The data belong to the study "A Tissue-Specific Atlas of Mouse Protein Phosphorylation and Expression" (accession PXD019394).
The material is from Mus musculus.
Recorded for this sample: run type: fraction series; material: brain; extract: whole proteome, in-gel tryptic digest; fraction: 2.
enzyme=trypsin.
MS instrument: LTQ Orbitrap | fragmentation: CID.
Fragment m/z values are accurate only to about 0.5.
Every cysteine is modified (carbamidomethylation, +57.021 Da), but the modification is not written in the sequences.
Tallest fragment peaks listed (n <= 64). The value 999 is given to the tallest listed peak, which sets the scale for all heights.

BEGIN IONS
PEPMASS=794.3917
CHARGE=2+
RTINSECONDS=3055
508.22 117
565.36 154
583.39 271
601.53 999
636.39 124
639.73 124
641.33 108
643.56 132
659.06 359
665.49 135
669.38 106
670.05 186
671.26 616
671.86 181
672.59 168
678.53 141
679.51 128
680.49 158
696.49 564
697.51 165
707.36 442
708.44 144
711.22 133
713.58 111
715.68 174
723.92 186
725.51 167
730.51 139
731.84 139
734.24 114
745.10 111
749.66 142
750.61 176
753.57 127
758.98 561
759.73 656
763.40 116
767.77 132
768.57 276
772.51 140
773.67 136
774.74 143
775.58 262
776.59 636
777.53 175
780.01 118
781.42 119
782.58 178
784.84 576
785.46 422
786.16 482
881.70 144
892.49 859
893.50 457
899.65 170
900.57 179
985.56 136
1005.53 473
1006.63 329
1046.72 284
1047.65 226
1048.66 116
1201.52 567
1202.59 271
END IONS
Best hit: ASLDPVLGQAQDSMR 0.99
Mods: none
Calculated monoisotopic mass: 1586.7723 Da
Precursor mass error: -2.1 ppm
Explained intensity: 46%
Cleavages seen: 9 of 14
Source protein: ATP-binding cassette sub-family A member 7 (Abca7, Q91V24)
Location: 164-178
Species: Mus musculus
Stretches of unproven order: S2-L3, P5-V6, D12-R15
Matched peaks:
ion	m/z
y11++	601.53
y8	892.49
y11	1201.52
b7	696.49
y14++	758.98
y9	1005.53
y8 13C	893.50
y6	707.36
parent-H2O++	785.46
y12++	659.06
y9 13C	1006.63
b6	583.39
y11 13C	1202.59
b7 13C	697.51
b6-H2O	565.36
y6 13C	708.44
b7-H2O	678.53
b8	753.57
y5	636.39
y4	508.22